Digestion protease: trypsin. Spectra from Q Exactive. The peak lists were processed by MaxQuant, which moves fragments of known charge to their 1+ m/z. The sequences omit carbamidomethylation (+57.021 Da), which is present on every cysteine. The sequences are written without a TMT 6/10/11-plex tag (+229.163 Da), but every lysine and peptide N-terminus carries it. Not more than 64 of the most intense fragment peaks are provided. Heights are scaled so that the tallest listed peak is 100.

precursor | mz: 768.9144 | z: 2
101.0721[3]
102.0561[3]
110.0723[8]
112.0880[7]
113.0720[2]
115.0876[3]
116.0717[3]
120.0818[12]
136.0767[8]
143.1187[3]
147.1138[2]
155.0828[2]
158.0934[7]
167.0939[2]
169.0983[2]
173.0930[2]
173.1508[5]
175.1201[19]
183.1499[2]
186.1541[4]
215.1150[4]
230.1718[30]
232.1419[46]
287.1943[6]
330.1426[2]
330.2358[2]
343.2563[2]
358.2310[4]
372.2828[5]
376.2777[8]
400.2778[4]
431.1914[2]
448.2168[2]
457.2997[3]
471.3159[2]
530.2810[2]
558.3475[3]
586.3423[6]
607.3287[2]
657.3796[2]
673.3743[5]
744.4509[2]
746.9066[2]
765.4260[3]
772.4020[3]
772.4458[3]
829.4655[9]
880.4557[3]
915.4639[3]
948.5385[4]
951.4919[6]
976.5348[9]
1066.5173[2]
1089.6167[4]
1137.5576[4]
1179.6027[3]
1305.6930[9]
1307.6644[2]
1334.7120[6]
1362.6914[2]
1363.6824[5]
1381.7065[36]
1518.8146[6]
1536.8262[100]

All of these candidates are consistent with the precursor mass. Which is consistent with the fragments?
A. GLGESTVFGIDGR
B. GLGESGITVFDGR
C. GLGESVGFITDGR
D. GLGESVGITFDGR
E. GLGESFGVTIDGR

Choice C, GLGESVGFITDGR.

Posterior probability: 0.99
Fragment ions: 102.0561 imm(E), 112.0880 imm(R-NH3), 120.0818 imm(F), 158.0934 y1-NH3, 175.1201 y1, 215.1150 y2-NH3, 230.1718 cleaved tag, 232.1419 y2, 287.1943 b1, 330.1426 y3-NH3, 372.2828 a2, 400.2778 b2, 431.1914 y4-NH3, 448.2168 y4, 457.2997 b3, 558.3475 a4, 586.3423 b4, 673.3743 b5, 744.4509 a6, 772.4458 b6, 829.4655 b7, 948.5385 a8, 951.4919 y9, 976.5348 b8, 1089.6167 b9, 1137.5576 y11, 1305.6930 b11, 1536.8262 parent